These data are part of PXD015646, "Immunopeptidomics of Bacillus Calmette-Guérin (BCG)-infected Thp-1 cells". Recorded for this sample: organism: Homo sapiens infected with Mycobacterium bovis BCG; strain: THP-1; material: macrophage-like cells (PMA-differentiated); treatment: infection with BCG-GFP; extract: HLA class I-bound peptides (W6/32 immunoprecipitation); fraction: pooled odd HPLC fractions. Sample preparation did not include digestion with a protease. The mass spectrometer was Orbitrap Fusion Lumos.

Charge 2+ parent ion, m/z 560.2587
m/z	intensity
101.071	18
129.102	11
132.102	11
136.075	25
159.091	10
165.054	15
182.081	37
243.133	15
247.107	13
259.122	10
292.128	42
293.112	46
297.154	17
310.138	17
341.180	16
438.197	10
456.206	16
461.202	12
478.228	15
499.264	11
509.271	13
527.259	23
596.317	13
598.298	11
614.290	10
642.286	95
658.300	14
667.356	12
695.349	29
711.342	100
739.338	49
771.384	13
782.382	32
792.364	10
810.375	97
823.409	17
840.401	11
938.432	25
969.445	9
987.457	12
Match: DPKDWPAQY
Assignment confidence: 99%
Chemical formula: C52H70N12O16; Calculated mass: 1118.5033 Da; Precursor mass error: -0.4 ppm; Bonds covered: 6 of 8; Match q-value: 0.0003; Protein: Non-structural maintenance of chromosomes element 3 homolog (NSMCE3, Q96MG7); Position in protein: 274-282; Observed mass: 1118.503 Da
Peak identities: y1 (182.081); y2 (310.138); y4 (478.228); b3 (341.180); b4 (456.206); b5 (642.286); b6 (739.338); b7 (810.375); b8 (938.432); y2-H2O (292.128); y2-NH3 (293.112); y4-NH3 (461.202); y8-NH3 (987.457); b4-H2O (438.197); b7-H2O (792.364); a5 (614.290); a6 (711.342); a7 (782.382); internal PAQ (297.154); internal PKDW (527.259); internal PKDWPA (695.349); imm. Q (101.071); imm. Y (136.075); imm. W (159.091)